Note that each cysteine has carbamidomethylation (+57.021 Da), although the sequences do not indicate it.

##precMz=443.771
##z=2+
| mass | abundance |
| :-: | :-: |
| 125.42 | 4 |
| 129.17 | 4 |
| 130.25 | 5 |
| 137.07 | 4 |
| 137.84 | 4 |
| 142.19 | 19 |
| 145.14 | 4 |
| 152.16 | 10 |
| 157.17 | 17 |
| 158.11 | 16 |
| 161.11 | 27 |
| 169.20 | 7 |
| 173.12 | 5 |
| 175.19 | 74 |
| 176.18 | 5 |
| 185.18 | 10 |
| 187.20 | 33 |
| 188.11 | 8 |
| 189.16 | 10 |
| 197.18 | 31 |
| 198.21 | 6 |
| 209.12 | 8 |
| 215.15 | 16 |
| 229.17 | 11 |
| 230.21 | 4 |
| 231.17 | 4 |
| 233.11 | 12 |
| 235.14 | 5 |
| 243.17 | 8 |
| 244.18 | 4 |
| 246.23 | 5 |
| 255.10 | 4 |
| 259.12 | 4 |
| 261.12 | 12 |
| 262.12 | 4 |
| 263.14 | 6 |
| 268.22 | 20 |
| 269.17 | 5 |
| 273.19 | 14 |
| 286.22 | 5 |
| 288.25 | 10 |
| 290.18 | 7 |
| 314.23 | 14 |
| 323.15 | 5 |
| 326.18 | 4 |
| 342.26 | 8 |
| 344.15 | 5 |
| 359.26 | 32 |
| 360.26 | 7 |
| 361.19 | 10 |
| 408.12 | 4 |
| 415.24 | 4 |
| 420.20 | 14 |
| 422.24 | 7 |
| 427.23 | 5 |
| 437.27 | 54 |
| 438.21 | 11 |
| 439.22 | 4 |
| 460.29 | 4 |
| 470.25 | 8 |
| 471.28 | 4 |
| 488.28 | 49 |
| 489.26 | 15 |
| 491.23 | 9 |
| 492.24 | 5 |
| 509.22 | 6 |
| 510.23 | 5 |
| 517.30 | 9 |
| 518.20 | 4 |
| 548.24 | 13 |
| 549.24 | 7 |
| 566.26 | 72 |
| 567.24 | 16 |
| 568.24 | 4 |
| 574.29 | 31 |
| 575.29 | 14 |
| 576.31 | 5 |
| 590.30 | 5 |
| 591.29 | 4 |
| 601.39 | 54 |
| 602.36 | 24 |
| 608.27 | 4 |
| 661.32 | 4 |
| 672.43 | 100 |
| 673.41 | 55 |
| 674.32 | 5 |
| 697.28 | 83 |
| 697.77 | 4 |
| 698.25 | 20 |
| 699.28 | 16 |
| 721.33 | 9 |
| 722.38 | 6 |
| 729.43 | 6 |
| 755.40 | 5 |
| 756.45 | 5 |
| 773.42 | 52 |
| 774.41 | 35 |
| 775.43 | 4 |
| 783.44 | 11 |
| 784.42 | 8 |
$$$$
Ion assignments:
175.19	y1 +R
246.23	y2 +A
359.26	y3 +I
488.28	y4 +E
601.39	y5 +I
672.43	y6 +A
773.42	y7 +T
215.15	b2 +LT
286.22	b3 +A
157.17	y1-18
229.17	y2-17
342.26	y3-17
470.25	y4-18
756.45	y7-17
197.18	b2-18
268.22	b3-18
187.20	a2
360.26	y3 M+1
489.26	y4 M+1
602.36	y5 M+1
673.41	y6 M+1
First choice: LTAIEIAR (confidence 99%)
PTMs: none
Elemental formula: C39H71N11O12
Intensity explained: 43%
Bonds covered: 7 of 7
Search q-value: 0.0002

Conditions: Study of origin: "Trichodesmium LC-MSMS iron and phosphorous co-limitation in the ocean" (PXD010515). Organism: Trichodesmium erythraeum IMS101. Sample details: strain: IMS101. Protease used: trypsin. The peptides were measured on Orbitrap Fusion. Fragment m/z values are accurate only to about 0.5.